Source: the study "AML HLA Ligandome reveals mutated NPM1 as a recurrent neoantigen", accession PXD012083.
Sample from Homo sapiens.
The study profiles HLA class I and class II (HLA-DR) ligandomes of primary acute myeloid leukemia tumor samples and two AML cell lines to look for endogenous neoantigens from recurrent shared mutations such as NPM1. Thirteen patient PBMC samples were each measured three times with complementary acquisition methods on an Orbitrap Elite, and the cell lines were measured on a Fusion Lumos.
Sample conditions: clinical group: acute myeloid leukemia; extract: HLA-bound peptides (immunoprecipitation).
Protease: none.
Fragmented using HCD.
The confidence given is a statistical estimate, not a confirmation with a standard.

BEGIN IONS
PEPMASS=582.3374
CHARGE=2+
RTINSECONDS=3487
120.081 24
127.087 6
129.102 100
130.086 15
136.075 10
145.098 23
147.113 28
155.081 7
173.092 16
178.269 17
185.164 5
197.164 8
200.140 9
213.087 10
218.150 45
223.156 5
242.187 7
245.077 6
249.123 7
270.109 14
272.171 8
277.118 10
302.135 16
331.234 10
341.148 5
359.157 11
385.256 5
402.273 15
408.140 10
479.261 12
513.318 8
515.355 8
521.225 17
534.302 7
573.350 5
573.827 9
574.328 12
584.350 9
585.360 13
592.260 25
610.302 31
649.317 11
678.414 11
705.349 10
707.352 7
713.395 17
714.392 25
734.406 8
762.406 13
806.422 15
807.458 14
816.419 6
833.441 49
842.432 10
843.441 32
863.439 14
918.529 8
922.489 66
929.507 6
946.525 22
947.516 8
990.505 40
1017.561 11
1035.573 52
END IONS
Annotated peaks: 147.113 -> y1 +K, 218.150 -> y2 +A, 331.234 -> y3 +I, 402.273 -> y4 +A, 515.355 -> y5 +I, 678.414 -> y6 +Y, 807.458 -> y7 +E, 922.489 -> y8 +D, 1035.573 -> y9 +L, 242.187 -> b2 +KL, 649.317 -> b5 +DEY, 762.406 -> b6 +I, 833.441 -> b7 +A, 946.525 -> b8 +I, 1017.561 -> b9 +A, 129.102 -> y1-H2O, 130.086 -> y1-NH3, 200.140 -> y2-H2O, 816.419 -> b7-NH3, 929.507 -> b8-NH3, 734.406 -> a6, 918.529 -> a8, 573.827 -> prec-NH3 2+, 408.140 -> int. DEY, 521.225 -> int. LDEY, 136.075 -> imm(Y), 574.328 -> prec-NH3 2+ iso1
Ranked matches:
- KLDEYIAIAK (99%)
Chemical formula: C54H90N12O16
Calculated monoisotopic mass: 1162.6598 Da
Mass error: +0.4 ppm
Intensity explained: 54%
Bond coverage: 9 of 9
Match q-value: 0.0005
Stretches of unproven order: none
Another precursor seems to contribute: TAFEEAQLPR [z=2] - 173.092 -> b2, 272.171 -> y2, 385.256 -> y3, 513.318 -> y4, 584.350 -> y5, 713.395 -> y6, 842.432 -> y7